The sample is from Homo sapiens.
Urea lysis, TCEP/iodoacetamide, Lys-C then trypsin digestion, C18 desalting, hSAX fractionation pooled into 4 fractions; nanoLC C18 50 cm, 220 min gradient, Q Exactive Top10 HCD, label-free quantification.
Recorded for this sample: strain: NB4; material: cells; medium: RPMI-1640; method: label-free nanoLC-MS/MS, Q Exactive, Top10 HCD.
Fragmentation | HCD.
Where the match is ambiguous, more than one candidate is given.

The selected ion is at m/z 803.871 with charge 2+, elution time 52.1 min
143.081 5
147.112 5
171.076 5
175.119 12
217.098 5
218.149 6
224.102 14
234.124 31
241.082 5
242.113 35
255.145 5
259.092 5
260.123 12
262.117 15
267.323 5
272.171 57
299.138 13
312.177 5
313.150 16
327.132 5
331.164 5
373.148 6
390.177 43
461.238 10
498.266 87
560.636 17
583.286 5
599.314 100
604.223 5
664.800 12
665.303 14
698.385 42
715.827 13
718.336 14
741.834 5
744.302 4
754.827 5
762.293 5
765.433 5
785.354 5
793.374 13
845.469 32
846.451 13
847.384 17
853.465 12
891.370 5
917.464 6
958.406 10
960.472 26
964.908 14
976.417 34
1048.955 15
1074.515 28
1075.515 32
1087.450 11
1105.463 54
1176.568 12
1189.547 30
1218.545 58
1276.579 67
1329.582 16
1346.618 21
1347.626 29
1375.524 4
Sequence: ASTASDNDFVTPEPR
Assignment confidence: very strong
Lower-ranked matches: nothing close
Modifications: none
Formula: C67H103N19O27
Monoisotopic mass: 1605.7271 Da
Share of listed intensity explained: 52%
Protein: Condensin complex subunit 1 (NCAPD2, Q15021)
Residues: 1329-1343
Order not shown by the fragments: A1-T3, P12-E13
Matched peaks:
ion	m/z
y1	175.119
b3-H2O	242.113
y2-NH3	255.145
b3	260.123
y2	272.171
b4-H2O	313.150
b4	331.164
y4	498.266
y5	599.314
y12-H2O 2+	665.303
y6	698.385
y13-H2O 2+	715.827
b8	762.293
y8	960.472
y9	1074.515
y9 13C	1075.515
y10	1189.547
y11	1276.579
y12-H2O	1329.582
y12	1347.626